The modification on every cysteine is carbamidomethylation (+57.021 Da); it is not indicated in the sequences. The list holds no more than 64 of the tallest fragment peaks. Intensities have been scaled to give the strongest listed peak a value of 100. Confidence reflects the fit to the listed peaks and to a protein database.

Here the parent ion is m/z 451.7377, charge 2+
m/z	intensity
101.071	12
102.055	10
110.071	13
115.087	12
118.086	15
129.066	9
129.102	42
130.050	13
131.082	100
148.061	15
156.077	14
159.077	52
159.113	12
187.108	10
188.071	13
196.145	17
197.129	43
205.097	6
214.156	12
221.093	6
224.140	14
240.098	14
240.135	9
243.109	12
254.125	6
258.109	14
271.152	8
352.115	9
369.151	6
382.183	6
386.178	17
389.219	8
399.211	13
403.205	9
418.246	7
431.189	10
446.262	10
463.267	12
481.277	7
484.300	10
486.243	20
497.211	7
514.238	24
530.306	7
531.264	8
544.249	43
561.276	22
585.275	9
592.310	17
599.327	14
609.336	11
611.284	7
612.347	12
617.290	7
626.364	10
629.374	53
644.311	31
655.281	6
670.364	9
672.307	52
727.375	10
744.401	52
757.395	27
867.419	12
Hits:
1. SADNRQIV (prob. 99%)
Theoretical neutral mass: 901.4617 Da
Bonds covered: 5 of 7
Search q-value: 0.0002
Source protein: Small ribosomal subunit protein RACK1 (rack-1, Q21215)
Position in protein: 120-127
Species: Caenorhabditis elegans
Fragment annotation: 118.086: y1; 629.374: y5; 744.401: y6; 159.077: b2; 544.249: b5; 672.307: b6; 612.347: y5-NH3; 727.375: y6-NH3; 655.281: b6-NH3; 131.082: a2; 644.311: a6; 386.178: internal DNR; 399.211: internal NRQ; 514.238: internal DNRQ; 101.071: Imm-Q

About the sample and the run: Source organism: Caenorhabditis elegans. The study asks whether the disordered C-terminal domain of the synaptonemal complex protein SYP-4 carries phosphorylation sites that regulate meiotic crossovers in C. elegans. HA-tagged SYP-4 was immunoprecipitated from meiotic nuclei of synchronised young adults (three biological replicates; two trypsin-digested, one chymotrypsin-digested) and analysed for phosphosites. There are no treatment or genotype comparisons. Conditions of this sample: strain: syp-4::ha(ie29); gfp::cosa-1(meIs8); genotype: HA-tagged SYP-4, GFP-tagged COSA-1; material: meiotic nuclei from germline; time: young adult (48 hours after L1); medium: peptone-enriched nematode growth medium with E. coli OP50; treatment: bait: anti-HA antibody (SYP-4::HA); extract: anti-HA immunoprecipitation, in-gel digestion. Protease: chymotrypsin.